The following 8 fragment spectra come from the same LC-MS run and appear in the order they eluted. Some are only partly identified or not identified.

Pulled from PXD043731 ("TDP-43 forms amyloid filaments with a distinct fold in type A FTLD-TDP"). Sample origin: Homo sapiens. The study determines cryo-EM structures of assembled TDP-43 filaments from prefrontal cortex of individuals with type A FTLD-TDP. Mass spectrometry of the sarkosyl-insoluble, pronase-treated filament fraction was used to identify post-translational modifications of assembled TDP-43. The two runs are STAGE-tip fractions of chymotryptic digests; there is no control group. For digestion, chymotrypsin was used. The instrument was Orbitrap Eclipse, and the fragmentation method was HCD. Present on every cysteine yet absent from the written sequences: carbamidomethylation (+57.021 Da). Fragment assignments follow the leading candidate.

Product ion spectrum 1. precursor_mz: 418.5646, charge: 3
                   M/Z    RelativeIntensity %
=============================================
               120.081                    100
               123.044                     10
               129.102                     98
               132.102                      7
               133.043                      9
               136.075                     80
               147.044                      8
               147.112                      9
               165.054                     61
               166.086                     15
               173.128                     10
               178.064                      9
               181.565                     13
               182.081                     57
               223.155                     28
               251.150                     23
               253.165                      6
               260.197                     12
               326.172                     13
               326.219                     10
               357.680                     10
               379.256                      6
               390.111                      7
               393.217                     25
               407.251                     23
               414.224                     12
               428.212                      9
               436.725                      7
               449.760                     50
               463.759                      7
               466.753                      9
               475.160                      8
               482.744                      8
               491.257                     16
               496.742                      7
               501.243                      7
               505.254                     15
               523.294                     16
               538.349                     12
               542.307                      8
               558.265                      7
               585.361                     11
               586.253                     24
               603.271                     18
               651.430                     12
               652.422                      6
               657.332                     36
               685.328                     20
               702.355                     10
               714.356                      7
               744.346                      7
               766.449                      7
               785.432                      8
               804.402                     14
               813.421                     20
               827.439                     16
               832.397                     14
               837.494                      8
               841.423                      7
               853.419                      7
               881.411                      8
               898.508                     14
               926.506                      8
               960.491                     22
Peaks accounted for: y1 at 132.10, immonium C(cam) at 133.04, y5^2+ at 326.22, b7-NH3^2+ at 428.21, b7^2+ at 436.73, b8-NH3^2+ at 496.74, b8^2+ at 505.25, y4 at 538.35, y5 at 651.43, y6 at 766.45, y7 at 837.49
Sequence: KCQADIRHIL [90%]
Source protein: Translational activator of cytochrome c oxidase 1 (TACO1, Q9BSH4); Taxon: Homo sapiens

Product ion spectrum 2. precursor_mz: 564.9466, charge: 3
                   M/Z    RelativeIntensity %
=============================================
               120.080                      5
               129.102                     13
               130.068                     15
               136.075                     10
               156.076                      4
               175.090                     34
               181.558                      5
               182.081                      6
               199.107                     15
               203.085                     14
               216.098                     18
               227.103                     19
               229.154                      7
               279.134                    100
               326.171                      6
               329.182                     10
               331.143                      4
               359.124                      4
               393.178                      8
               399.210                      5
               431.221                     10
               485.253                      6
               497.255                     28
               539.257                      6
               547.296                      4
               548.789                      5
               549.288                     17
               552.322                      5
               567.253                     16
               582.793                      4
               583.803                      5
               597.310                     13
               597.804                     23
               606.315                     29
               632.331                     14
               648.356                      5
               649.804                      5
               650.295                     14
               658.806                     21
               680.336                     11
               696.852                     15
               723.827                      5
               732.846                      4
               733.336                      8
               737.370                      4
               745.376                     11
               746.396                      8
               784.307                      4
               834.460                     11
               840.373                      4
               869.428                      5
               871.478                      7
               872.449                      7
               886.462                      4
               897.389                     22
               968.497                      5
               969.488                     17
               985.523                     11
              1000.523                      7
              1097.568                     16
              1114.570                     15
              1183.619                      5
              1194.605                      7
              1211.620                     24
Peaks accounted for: immonium Y at 136.08, a2 at 175.09, y1 at 182.08, b2 at 203.09, y2 at 279.13, internal PEV at 326.17, y3 at 393.18, y12^3+ at 497.26, y9^2+ at 582.79, y10^2+ at 632.33, y11^2+ at 696.85, y12^2+ at 745.38
Sequence: MAPEVIRMQDKNPY at M+1 [99%]
Source protein: Serine/threonine-protein kinase B-raf (BRAF, P15056); Taxon: Homo sapiens

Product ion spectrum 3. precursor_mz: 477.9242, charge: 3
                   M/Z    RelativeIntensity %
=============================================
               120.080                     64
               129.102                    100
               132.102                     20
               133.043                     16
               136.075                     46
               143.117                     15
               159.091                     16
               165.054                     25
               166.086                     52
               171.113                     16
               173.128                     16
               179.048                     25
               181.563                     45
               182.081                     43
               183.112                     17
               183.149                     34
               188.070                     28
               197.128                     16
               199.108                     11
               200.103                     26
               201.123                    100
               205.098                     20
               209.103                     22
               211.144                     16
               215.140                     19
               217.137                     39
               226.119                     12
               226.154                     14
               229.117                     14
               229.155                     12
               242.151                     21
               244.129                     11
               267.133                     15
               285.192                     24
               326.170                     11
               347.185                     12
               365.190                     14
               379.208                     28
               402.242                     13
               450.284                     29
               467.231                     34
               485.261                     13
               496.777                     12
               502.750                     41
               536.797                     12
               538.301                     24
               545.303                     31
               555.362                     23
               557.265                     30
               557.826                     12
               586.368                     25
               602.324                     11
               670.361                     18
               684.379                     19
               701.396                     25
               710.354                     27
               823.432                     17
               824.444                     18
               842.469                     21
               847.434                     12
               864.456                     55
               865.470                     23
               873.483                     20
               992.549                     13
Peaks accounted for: immonium Y at 136.08, a2 at 201.12, b2 at 229.12, y3 at 402.24, y8^2+ at 496.78, y9^2+ at 545.30, y5 at 586.37, y10^2+ at 602.32, y6 at 701.40, y7-NH3 at 847.43, y7 at 864.46, y8 at 992.55
Sequence: DLNPKYDAIRIN [99%]
Source protein: Fermitin family homolog 2 (FERMT2, Q96AC1); Taxon: Homo sapiens

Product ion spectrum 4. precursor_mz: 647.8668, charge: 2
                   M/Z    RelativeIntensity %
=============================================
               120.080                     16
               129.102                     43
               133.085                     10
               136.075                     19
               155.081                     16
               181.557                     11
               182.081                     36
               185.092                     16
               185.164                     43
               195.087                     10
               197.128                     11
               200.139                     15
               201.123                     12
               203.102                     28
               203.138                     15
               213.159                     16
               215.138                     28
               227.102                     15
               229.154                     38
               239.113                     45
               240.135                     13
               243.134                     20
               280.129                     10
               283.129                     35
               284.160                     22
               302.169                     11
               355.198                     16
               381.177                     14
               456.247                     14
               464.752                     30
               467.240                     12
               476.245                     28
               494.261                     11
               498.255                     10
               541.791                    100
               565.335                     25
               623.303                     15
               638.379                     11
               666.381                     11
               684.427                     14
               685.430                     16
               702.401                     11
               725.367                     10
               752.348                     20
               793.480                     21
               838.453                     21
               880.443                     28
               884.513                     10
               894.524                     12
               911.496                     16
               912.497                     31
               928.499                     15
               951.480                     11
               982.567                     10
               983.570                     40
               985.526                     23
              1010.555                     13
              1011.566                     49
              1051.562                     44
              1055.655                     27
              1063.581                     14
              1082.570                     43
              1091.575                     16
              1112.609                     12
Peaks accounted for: a2 at 185.16, y2 at 203.14, b2 at 213.16, internal PGPE at 381.18, y8^2+ at 464.75, internal PGPEL at 494.26, y10^2+ at 541.79, internal PGPELE at 623.30, y6 at 702.40, y8 at 928.50, y9 at 985.53, y10 at 1082.57
Sequence: LVPGPELEEKAL [80%]; else PGPELEEKALVL [5%]
The fragments do not clearly separate these candidates.

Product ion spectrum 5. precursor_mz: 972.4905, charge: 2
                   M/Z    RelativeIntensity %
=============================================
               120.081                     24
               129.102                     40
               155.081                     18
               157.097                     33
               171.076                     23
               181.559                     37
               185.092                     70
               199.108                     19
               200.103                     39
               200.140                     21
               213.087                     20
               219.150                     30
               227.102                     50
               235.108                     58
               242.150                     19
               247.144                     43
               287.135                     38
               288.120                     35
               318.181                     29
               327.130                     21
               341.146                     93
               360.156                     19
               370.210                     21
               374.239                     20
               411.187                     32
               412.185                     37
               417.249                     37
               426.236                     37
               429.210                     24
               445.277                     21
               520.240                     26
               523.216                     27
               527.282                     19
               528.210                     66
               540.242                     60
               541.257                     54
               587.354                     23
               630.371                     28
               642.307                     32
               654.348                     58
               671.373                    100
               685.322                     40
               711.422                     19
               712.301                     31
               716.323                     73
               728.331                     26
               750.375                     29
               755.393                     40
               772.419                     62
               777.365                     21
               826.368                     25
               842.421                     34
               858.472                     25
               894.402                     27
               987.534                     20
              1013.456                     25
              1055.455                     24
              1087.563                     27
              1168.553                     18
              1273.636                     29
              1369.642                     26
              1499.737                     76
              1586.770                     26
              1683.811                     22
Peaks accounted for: immonium F at 120.08, a2 at 219.15, b2 at 247.14, y3-H2O at 287.14, y3-NH3 at 288.12, b4 at 417.25, b6 at 587.35, b8-H2O at 711.42, y7 at 716.32, y8-H2O at 826.37, b9 at 858.47
Sequence: VFIGVAAAELEQPDQAQSA [90%]
Source protein: Superkiller complex protein 3 (SKIC3, Q6PGP7); Taxon: Homo sapiens

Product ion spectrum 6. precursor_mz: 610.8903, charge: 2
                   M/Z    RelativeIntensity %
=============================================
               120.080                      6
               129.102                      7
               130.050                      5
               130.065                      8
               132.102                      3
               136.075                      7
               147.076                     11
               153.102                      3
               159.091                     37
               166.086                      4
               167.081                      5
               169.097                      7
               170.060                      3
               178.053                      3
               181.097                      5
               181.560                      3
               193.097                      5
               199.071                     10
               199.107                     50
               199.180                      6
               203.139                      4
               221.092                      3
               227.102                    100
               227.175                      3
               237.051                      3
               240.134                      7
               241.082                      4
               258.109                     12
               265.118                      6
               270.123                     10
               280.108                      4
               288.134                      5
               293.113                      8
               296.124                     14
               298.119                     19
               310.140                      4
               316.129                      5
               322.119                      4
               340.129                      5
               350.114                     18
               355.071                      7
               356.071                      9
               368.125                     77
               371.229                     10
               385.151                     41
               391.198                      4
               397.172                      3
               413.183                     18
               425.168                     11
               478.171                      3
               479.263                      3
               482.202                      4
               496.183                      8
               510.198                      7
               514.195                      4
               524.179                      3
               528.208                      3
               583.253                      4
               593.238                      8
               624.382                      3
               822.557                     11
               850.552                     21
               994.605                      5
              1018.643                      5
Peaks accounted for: y1 at 132.10, a2 at 199.18, y2 at 203.14, b2 at 227.18, y4 at 371.23, a8 at 822.56, b8 at 850.55, y10 at 994.61, b10 at 1018.64
Sequence: LLPRLTGVPAAL [35%]

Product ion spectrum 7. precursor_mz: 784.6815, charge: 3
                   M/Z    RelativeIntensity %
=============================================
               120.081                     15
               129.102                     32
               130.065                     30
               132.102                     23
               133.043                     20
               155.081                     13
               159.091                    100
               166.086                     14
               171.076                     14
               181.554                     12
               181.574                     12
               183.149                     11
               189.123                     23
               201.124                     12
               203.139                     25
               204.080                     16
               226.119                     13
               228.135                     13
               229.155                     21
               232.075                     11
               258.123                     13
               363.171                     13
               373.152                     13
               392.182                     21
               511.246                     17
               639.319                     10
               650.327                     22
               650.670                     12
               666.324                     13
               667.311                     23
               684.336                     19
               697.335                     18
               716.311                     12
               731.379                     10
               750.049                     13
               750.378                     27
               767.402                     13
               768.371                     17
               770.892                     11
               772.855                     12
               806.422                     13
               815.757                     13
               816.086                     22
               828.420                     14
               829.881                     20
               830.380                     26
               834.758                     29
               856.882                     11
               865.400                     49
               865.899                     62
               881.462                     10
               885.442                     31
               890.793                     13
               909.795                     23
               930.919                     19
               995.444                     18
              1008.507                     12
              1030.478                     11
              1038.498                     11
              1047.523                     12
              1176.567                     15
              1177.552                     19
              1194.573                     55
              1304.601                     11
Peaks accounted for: y1 at 132.10, immonium C(cam) at 133.04, immonium W at 159.09, y2 at 203.14, y3 at 363.17, b12^2+ at 716.31, b13^2+ at 772.86, b14^2+ at 829.88, b14^2+ 13C at 830.38, b15-NH3^2+ at 856.88, b15^2+ at 865.40, b15^2+ 13C at 865.90, b16^2+ at 930.92, b17^2+ at 995.44
Sequence: IKKPDCDDWESGLNAMECAL [90%]
Source protein: Ferritin heavy chain (FTH1, P02794); Taxon: Homo sapiens

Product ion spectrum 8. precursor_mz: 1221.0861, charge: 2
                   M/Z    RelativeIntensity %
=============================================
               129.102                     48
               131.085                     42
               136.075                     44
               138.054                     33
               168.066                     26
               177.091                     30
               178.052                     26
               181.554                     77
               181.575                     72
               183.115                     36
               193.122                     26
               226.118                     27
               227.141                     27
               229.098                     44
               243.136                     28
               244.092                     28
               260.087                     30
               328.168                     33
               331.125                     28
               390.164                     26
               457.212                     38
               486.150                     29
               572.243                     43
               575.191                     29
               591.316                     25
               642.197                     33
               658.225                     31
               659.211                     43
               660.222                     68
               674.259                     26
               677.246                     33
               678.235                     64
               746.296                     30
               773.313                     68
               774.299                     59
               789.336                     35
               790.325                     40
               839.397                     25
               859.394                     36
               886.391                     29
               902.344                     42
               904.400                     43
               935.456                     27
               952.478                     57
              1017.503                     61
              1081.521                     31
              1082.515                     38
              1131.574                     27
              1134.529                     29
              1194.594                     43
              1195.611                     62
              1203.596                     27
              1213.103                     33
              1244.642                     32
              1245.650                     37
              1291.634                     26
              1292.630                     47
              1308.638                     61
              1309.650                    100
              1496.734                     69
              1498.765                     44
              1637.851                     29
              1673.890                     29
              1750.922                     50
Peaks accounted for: immonium Y at 136.08, b5 at 591.32, b7 at 839.40, b8-NH3 at 935.46, b8 at 952.48, b9 at 1081.52, b9 13C at 1082.52, b10 at 1194.59, b11-CH4SO at 1244.64, b11-CH4SO 13C at 1245.65, b11-NH3 at 1291.63, b11-NH3 13C at 1292.63, b11 at 1308.64, b11 13C at 1309.65
Sequence: LKYDATM[Oxidation]IEINPMVEDSDGAVL at M+1 [90%]
Source protein: Succinate--CoA ligase [ADP-forming] subunit beta, mitochondrial (SUCLA2, Q9P2R7); Taxon: Homo sapiens